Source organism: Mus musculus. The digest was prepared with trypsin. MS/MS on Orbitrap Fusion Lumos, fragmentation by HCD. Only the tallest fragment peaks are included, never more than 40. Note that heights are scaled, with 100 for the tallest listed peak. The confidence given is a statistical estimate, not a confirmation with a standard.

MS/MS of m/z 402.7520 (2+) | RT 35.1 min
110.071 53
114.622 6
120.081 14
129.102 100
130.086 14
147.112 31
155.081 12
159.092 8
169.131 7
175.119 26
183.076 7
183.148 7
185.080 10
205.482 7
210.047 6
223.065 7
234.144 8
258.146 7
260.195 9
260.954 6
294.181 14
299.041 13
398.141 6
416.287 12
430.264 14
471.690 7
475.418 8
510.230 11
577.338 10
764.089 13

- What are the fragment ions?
  y1 = 147.11, y2 = 234.14, y4 = 430.26, y5 = 577.34, y1-H2O = 129.10, y1-NH3 = 130.09, immonium F = 120.08

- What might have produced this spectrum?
  KVFPVSK
Chance of being right: 0.95
Runners-up: none close

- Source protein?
  GTPase Era, mitochondrial (Eral1, Q9CZU4), residues 137 to 143 (not unique: other genes encoding it, 1).

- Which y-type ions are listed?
  y1, y2, y4 and y5.

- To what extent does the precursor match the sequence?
  The deviation from the calculated m/z of 402.7525 is -1.3 ppm.

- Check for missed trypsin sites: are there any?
  Yes: after K1 (1 in all).